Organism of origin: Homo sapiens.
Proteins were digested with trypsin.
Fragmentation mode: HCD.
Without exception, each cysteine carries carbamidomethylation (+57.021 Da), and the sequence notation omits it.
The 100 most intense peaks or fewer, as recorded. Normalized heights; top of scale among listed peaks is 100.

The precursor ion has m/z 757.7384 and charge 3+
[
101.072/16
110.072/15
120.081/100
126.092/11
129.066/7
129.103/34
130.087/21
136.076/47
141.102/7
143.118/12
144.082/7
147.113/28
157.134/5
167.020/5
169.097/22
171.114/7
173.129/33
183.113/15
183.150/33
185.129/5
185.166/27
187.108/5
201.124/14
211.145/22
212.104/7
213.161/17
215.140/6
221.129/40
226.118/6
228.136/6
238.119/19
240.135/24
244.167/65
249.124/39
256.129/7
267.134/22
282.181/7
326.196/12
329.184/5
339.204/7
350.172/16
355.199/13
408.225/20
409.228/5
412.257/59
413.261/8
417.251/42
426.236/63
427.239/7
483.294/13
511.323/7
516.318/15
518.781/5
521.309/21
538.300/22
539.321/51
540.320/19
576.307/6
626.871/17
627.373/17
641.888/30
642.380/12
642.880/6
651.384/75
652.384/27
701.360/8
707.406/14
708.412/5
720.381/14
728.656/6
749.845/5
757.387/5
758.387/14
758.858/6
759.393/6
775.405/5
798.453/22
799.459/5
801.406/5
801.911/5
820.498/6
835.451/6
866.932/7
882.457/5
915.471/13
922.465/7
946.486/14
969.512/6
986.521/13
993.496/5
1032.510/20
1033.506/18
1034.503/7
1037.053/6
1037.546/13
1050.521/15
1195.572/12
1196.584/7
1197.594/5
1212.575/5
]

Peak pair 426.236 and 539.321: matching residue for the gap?
The observed gap, 113.085, agrees with the residue mass of leucine or isoleucine (L/I), 113.084.

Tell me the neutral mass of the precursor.
That works out to 2270.193 Da: (m/z − 1.00728) × 3.

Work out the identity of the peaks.
120.08 F immonium | 651.38 y7 | 244.17 y2 | 426.24 b5 | 412.26 y4 | 539.32 b6 | 136.08 Y immonium | 129.10 y1-H2O | 183.15 IP-CO internal | 173.13 TV-CO internal | 147.11 y1 | 652.38 y7 iso1 | 240.14 PAA internal | 211.15 IP internal | 798.45 y8 | 538.30 PAIGAQ internal | 169.10 PA internal | 521.31 b6-H2O | 130.09 y1-NH3 | 408.23 b5-H2O | 1032.51 y10 | 238.12 b3-H2O | 540.32 b6 iso1 | 1033.51 y10 iso1 | 101.07 Q immonium | 183.11 TV-H2O internal | 707.41 b8 | 201.12 TV internal | 355.20 b4 | 483.29 y5 | 1195.57 y11 | 326.20 y7^2+ | 143.12 VA-CO internal | 413.26 y4 iso1 | 339.20 PAIG internal | 1034.50 y10 iso2 | 129.07 GA internal | 427.24 b5 iso1 | 256.13 b3 | 282.18 AIP internal | 866.93 y17^2+ | 171.11 VA internal | 1196.58 y11 iso1 | 511.32 a6 | 141.10 PA-CO internal | 820.50 b9 | 228.14 a3 | 708.41 b8 iso1 | 157.13 AI-CO internal | 1197.59 y11 iso2 | 185.13 AI internal | 799.46 y8 iso1 | 329.18 GTVA internal | 409.23 b5-H2O iso1

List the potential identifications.
PGTVAIPAIGAQYSM(ox)FPAAPAPK (confident, 99%)

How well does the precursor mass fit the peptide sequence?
+7.2 ppm, based on a calculated m/z of 757.7329.

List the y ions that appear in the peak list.
y1, y2, y4, y5, y7, y8, y10, y11 and y17.